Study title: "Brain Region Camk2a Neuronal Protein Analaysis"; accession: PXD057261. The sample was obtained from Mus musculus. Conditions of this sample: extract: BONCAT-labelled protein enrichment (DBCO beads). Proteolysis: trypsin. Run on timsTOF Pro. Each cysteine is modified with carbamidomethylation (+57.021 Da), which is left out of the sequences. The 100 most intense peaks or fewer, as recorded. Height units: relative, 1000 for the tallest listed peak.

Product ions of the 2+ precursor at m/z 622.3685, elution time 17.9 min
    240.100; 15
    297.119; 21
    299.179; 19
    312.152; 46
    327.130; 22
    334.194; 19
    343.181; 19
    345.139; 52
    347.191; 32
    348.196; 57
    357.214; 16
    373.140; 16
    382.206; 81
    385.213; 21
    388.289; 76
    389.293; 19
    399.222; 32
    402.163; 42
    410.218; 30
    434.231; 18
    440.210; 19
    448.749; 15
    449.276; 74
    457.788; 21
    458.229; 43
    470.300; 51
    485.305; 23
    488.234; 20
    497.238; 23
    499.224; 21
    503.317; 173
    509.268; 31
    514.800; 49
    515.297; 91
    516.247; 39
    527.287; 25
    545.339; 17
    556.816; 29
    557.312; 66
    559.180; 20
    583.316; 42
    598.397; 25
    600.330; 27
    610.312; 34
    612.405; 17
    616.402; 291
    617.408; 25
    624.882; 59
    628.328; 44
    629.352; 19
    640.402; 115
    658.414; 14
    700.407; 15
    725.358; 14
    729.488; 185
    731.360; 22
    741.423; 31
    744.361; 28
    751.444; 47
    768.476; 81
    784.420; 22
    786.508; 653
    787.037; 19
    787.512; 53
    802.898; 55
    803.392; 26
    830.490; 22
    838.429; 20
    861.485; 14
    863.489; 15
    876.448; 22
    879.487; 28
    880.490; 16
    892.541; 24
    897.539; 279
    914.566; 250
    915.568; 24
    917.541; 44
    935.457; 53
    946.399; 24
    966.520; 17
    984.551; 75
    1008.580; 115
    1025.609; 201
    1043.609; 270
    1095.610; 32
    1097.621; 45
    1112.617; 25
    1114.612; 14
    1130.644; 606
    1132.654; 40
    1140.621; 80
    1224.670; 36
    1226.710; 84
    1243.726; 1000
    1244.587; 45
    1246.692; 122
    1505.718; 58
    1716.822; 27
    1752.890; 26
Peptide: LSEQGILDKLK 0.99
Mods: none
Elemental formula: C55H98N14O18
Explained intensity: 68%
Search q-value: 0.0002
Neutral mass: 1242.722 Da
Fragment matches: 388.289 (y3) | 503.317 (y4) | 616.402 (y5) | 729.488 (y6) | 786.508 (y7) | 914.566 (y8) | 457.788 (y8^2) | 1043.609 (y9) | 1130.644 (y10) | 458.229 (b4) | 628.328 (b6) | 741.423 (b7) | 1097.621 (b10) | 485.305 (y4-H2O) | 598.397 (y5-H2O) | 897.539 (y8-NH3) | 449.276 (y8-NH3^2) | 1025.609 (y9-H2O) | 556.816 (y10-H2O^2) | 557.312 (y10-NH3^2) | 312.152 (b3-H2O) | 440.210 (b4-H2O) | 497.238 (b5-H2O) | 610.312 (b6-H2O) | 838.429 (b8-H2O) | 966.520 (b9-H2O) | 1243.726 (prec) | 327.130 (SEQ-H2O internal) | 345.139 (SEQ internal) | 357.214 (LDK internal) | 399.222 (GILD internal) | 402.163 (SEQG internal) | 470.300 (ILDK internal) | 389.293 (y3+i) | 617.408 (y5+i) | 787.512 (y7+i) | 915.568 (y8+i)